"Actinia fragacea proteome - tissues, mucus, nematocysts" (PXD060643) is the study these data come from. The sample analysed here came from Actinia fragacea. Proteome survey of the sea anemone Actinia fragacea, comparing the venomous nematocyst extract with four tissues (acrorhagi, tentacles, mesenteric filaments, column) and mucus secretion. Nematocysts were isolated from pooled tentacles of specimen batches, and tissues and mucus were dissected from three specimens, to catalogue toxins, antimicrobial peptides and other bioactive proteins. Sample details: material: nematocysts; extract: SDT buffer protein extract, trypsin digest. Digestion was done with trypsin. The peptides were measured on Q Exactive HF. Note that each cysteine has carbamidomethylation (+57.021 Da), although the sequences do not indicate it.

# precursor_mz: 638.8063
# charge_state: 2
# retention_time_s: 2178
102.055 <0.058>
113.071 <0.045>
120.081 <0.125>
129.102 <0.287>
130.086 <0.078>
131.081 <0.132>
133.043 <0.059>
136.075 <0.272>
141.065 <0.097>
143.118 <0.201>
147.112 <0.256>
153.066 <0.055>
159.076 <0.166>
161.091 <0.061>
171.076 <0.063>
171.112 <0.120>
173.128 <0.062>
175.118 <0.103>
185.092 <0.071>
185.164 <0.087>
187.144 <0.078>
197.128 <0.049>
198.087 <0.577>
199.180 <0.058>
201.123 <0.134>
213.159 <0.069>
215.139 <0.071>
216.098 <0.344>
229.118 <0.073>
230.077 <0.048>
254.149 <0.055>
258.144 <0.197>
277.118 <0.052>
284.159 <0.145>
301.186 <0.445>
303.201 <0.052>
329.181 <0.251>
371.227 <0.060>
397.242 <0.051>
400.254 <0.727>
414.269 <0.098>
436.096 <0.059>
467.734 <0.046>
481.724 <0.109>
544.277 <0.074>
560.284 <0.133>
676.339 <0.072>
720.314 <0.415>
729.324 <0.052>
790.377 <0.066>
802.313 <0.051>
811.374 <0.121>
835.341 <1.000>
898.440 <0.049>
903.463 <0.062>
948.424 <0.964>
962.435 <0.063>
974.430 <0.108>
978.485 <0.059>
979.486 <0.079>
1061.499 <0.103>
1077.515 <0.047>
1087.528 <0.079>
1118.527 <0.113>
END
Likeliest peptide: ASGLLDCCPGVK
Confidence: 70%
Close rivals: ASGLIDCCPGVK (30%)
I/L variants: identical fragment masses.
Interpreted peaks for the leading candidate:
129.102,y1-H2O
130.086,y1-NH3
131.081,a2
133.043,immonium C(cam)
141.065,b2-H2O
143.118,int. GL-CO
147.112,y1
159.076,b2
171.112,int. GL
198.087,b3-H2O
201.123,int. LD-CO
216.098,b3
229.118,int. LD
254.149,int. PGV
258.144,int. SGL
301.186,a4
303.201,y3
329.181,b4
371.227,int. SGLL
400.254,y4
436.096,int. DCC
560.284,y5
720.314,y6
835.341,y7
948.424,y8
1061.499,y9
1118.527,y10